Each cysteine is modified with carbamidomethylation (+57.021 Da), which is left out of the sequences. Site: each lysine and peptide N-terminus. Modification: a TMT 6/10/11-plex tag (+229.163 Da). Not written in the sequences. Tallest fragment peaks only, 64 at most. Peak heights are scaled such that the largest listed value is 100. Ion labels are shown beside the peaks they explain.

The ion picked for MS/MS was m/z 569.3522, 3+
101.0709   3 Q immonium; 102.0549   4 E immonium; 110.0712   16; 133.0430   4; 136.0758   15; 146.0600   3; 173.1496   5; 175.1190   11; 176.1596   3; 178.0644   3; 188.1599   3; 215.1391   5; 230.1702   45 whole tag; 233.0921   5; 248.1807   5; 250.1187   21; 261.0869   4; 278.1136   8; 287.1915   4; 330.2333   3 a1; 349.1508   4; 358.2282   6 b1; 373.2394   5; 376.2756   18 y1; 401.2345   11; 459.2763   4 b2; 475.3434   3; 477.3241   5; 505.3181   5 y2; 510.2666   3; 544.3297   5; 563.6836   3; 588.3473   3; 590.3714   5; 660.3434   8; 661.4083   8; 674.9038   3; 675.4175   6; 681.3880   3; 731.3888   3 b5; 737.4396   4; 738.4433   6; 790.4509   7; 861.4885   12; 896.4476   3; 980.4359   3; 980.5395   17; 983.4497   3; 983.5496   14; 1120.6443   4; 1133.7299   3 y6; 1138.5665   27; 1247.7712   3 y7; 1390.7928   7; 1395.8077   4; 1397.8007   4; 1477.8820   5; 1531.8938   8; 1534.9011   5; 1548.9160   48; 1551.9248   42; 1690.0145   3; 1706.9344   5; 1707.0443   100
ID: QTNSALKEK (fairly confident)
Modifications: only the fixed ones | Chemical formula: C66[13C]12H135N16[15N]3O22 | Matched intensity: 16% | Bond coverage: 6 of 8 | Precursor neutral mass: 1705.035 Da

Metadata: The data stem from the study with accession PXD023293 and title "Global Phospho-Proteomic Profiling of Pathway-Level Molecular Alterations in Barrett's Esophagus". The biological source of the sample is Homo sapiens. Recorded for this sample: material: esophageal biopsy; multiplexed: Barrett's esophagus, paired adjacent normal and non-Barrett's control biopsies. The protease used was trypsin. Spectra from Q Exactive HF-X. Fragment m/z values are singly charged equivalents where a charge could be assigned, and as recorded otherwise.